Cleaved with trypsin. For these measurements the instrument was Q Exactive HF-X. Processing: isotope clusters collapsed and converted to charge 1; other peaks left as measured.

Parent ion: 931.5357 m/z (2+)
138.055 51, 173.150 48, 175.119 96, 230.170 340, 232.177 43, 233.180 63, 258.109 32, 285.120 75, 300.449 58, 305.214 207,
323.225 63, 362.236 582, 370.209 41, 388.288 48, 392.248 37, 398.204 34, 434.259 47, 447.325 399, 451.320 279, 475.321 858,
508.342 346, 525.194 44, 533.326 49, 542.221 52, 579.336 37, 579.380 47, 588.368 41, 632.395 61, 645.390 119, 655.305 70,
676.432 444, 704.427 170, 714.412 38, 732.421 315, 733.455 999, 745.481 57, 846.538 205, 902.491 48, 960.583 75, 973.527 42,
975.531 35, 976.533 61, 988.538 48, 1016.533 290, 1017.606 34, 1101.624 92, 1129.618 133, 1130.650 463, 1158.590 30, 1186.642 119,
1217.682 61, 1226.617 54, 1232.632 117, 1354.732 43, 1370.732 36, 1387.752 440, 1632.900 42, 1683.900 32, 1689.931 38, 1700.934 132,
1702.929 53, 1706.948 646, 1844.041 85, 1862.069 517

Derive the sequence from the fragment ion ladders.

Precursor (2+) at m/z 931.5357: neutral mass 1861.057 Da.

We read the y series from the C-terminus, starting from water plus a proton (19.018):
y1 451.320: +432.302 = K(+304.21)
y2 508.342: +57.022 = G
y3 579.380: +71.038 = A
y4 676.432: +97.052 = P
y5 733.455: +57.023 = G
y6 846.538: +113.083 = L/I
y7 960.583: +114.045 = N
y8 1017.606: +57.023 = G
y9 1130.650: +113.044 = P(+15.99)
y10 1217.682: +87.032 = S
y ion 1387.752: +170.070 = residues left unassigned
Last y -> MH+ (whole peptide): 474.31 = a mass that would fit A + V, or G + L/I, after taking off the terminal +304.21

The b ions, taken from the N-terminus, build up from a proton (1.007):
b1 362.236: +361.229 = G with the terminal +304.21
b2 475.321: +113.085 = L/I
b3 588.368: +113.047 = P(+15.99)
b4 645.390: +57.022 = G
b5 732.421: +87.031 = S
b ion 902.491: +170.070 = residues left unassigned
b ion 1016.533: +114.042 = N
b ion 1129.618: +113.085 = L/I
b ion 1186.642: +57.024 = G
b ion 1354.732: +168.090 = a mass that would fit A + P
From the last b ion to the whole peptide (MH+ - H2O): 489.32 = a mass that would fit G + K(+304.21)

The matched sequence, [TMTpro]-GLP[Oxidation]GSP[Oxidation]GNIGPAGK[TMTpro], has a theoretical mass of 1861.055 Da. Note that the steps do not separate L from I.

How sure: probable
Peak assignments: 733.455 = y5+ | 475.321 = b2+ | 362.236 = b1+ | 1862.069 = precursor+ | 1130.650 = y9+ | 676.432 = y4+ | 1387.752 = y12+ | 447.325 = a2+ | 508.342 = y2+ | 732.421 = b5+ | 1016.533 = b8+ | 451.320 = y1+ | 305.214 = intact tag | 846.538 = y6+ | 704.427 = a5+ | 1129.618 = b9+ | 1186.642 = b10+ | 645.390 = b4+ | 1101.624 = a9+ | 960.583 = y7+ | 285.120 = internal-P[Oxidation]GN | 1217.682 = y10+ | 542.221 = internal-P[Oxidation]GSP[Oxidation]GN | 902.491 = b7+ | 988.538 = a8+ | 579.380 = y3+ | 1354.732 = b12+ | 588.368 = b3+ | 714.412 = b5-H2O+ | 1370.732 = y12-NH3+ | 1017.606 = y8+ | 398.204 = internal-P[Oxidation]GNI | 258.109 = internal-P[Oxidation]GS